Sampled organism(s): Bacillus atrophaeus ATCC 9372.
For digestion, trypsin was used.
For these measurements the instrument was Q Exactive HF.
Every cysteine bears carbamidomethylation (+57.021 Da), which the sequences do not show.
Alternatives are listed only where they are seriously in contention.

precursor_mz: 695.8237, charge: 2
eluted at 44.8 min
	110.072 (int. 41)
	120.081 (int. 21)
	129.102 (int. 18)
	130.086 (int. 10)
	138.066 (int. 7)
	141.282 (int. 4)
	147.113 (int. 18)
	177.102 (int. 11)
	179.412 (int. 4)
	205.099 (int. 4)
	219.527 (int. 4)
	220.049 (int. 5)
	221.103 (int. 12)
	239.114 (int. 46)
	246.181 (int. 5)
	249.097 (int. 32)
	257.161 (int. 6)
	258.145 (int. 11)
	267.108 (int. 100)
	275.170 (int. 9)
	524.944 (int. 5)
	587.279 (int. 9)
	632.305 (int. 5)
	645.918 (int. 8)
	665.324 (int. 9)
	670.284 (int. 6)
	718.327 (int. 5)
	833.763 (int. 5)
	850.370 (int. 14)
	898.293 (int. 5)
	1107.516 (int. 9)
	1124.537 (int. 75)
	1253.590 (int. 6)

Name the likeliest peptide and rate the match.
HEPFTNFQDQK, probability 0.99

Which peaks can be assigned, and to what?
147.113: y1
275.170: y2
665.324: y5
1124.537: y9
1253.590: y10
267.108: b2
129.102: y1-H2O
130.086: y1-NH3
257.161: y2-H2O
258.145: y2-NH3
1107.516: y9-NH3
249.097: b2-H2O
239.114: a2
110.072: immonium H
120.081: immonium F